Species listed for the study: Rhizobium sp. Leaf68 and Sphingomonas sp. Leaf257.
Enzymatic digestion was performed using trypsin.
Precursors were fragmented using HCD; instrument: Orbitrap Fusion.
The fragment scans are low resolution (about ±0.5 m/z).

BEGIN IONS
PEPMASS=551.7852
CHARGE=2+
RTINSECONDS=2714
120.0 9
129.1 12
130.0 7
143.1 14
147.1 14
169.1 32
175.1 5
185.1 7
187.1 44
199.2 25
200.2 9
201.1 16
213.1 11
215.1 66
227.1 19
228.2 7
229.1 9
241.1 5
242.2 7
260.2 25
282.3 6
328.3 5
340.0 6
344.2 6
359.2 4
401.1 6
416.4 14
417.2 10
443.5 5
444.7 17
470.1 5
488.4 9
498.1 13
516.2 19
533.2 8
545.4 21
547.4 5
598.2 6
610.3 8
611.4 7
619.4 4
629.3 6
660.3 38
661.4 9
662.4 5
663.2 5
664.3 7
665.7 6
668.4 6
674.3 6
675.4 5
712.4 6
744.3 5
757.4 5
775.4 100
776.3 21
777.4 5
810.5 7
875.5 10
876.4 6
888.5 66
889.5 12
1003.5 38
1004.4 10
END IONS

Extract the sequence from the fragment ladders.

The precursor, m/z 551.7852 with charge state 2+, has neutral mass 1101.556 Da.

y ladder, starting at 19.018 for water plus a proton, read from the C-terminus:
y1 147.1: +128.1 = K/Q
y2 260.2: +113.1 = L/I
y3 359.2: +99.0 = V
y4 416.4: +57.2 = G
y5 545.4: +129.0 = E
y6 660.3: +114.9 = D
y7 775.4: +115.1 = D
y8 888.5: +113.1 = L/I
y9 1003.5: +115.0 = D
Final y -> MH+: 99.1 = V

Start at 1.007 (a proton) and follow the b series from the N-terminus:
b2 215.1: +214.1 = maybe D + V, or L/I + T; order not shown
b3 328.3: +113.2 = L/I
b? 744.3: +416.0 = residues not identified by this step
From the end of the b ladder to the whole peptide (MH+, less water): 340.3 = residues not identified by this step

Matched peptide: VDIDDEGVIK. Calculated mass: 1101.555 Da. The ladders do not distinguish L from I or K from Q.

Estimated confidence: confident, 99%
Identified fragments:
129.1  y1-H2O
147.1  y1
187.1  a2
215.1  b2
242.2  y2-H2O
260.2  y2
328.3  b3
359.2  y3
416.4  y4
444.7  y8 2+
545.4  y5
660.3  y6
661.4  y6 isotope
744.3  b7
757.4  y7-H2O
775.4  y7
776.3  y7 isotope
888.5  y8
889.5  y8 isotope
1003.5  y9
1004.4  y9 isotope